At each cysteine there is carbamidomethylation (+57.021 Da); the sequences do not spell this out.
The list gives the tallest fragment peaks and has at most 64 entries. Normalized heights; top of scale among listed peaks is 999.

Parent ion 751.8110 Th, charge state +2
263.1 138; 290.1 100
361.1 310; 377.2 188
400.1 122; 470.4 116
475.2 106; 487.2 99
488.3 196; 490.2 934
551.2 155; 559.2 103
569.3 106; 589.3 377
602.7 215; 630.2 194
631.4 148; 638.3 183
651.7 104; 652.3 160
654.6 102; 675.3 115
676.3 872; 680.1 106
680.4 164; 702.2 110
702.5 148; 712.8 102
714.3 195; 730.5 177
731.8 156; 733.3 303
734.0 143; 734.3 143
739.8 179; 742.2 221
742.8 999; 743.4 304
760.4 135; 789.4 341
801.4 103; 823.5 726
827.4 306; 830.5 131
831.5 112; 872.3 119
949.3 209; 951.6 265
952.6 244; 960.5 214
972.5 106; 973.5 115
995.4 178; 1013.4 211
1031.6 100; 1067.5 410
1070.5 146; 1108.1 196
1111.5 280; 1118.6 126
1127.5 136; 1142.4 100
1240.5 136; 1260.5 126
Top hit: FDECQFSVEADR, probability 99%
Molecular formula: C63H91N17O24S | Monoisotopic mass: 1501.6144 Da | Mass error: -4.6 ppm | Matched intensity: 44% | Organism: Prymnesium parvum | Stretches of unproven order: F1-D2, D11-R12
Interpreted peaks:
263.1: b2
290.1: y2
361.1: y3
490.2: y4
589.3: y5
652.3: a5
676.3: y6
742.8: p-18^2+
823.5: y7
827.4: b6
951.6: y8
995.4: b8-18
1013.4: b8
1111.5: y9
1142.4: b9
1240.5: y10

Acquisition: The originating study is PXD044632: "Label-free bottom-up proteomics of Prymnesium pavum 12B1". The sample was sourced from Prymnesium parvum. Sample details: strain: 12B1; material: lyophilized cell pellet; extract: tryptic peptides (urea/SDS lysate). Digestion enzyme: trypsin. MS instrument: Orbitrap Fusion | fragmentation: CID. The fragment scans are low resolution (about ±0.5 m/z).